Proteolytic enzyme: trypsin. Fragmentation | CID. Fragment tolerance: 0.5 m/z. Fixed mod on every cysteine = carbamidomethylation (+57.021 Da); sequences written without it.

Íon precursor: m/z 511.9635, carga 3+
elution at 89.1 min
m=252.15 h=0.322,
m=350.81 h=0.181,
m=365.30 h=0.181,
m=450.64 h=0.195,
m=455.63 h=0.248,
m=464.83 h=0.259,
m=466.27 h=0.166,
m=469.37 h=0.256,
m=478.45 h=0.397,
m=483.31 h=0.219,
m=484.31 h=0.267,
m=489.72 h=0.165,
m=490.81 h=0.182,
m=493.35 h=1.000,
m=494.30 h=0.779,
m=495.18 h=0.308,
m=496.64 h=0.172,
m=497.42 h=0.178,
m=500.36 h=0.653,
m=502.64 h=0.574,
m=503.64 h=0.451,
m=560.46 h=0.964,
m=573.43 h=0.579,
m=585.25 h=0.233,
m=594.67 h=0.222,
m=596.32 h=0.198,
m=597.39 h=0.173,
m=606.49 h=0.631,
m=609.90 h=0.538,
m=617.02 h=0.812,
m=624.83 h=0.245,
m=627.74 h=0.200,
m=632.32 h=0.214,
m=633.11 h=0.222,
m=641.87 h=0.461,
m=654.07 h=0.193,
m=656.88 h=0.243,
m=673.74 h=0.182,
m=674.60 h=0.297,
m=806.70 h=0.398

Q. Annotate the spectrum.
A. 252.15 = y2, 365.30 = y3, 478.45 = y4, 606.49 = y5, 806.70 = y7, 469.37 = y8(2+), 484.31 = b4, 464.83 = b8(2+), 585.25 = b10(2+), 641.87 = b11(2+), 466.27 = b4-18, 633.11 = b11-18(2+)

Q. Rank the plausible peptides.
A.
  MK[+8.0142]DTLMSIQIIPK[+8.0142] [0.99]

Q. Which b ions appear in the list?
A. b4, b8, b10 and b11.

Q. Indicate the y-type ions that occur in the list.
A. y2, y3, y4, y5, y7 and y8.

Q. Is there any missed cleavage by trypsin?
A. Zero missed sites.

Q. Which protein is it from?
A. Uncharacterized protein (NWMN_1200, A0A0H3K8B5), residues 1 to 13.